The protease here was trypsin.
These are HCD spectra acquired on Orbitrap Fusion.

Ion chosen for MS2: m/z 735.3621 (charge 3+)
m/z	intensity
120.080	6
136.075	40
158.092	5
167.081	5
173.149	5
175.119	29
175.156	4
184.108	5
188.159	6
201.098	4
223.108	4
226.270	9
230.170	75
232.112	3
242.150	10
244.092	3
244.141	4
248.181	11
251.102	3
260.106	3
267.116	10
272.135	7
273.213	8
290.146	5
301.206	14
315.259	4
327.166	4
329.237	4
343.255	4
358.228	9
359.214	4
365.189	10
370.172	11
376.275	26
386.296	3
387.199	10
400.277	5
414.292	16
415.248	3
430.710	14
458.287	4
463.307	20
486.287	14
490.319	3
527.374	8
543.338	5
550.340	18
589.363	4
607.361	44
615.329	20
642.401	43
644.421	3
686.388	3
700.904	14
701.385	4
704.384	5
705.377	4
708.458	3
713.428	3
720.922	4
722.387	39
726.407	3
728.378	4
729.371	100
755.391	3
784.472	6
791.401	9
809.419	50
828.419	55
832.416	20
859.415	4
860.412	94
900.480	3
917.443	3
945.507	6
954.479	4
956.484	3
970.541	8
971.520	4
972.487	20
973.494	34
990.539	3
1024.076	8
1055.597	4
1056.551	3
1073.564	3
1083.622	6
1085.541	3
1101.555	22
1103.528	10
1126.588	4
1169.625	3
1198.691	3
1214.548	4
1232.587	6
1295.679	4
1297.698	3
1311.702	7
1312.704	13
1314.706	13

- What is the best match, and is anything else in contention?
  1. [TMT6plex]-QGAENMIQMYSN[Deamidated]GSSK[TMT6plex] (almost certain, 99%)

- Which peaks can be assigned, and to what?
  {"imm Y": 136.075, "int. YS-CO": 223.108, "cleaved tag": 230.170, "int. QM-CO": 232.112, "int. IQ": 242.150, "int. EN": 244.092, "int. YS": 251.102, "int. QM": 260.106, "b1": 358.228, "y1": 376.275, "b2": 415.248, "a3": 458.287, "y2": 463.307, "b3": 486.287, "y3": 550.340, "y4": 607.361, "b4": 615.329, "y5": 722.387, "b5": 729.371, "y6-H2O": 791.401, "y6": 809.419, "a6": 832.416, "b6": 860.412, "a7": 945.507, "y7-H2O": 954.479, "y7": 972.487, "b7": 973.494, "a8": 1073.564, "b8": 1101.555, "y8": 1103.528, "y9-NH3": 1214.548, "b9": 1232.587}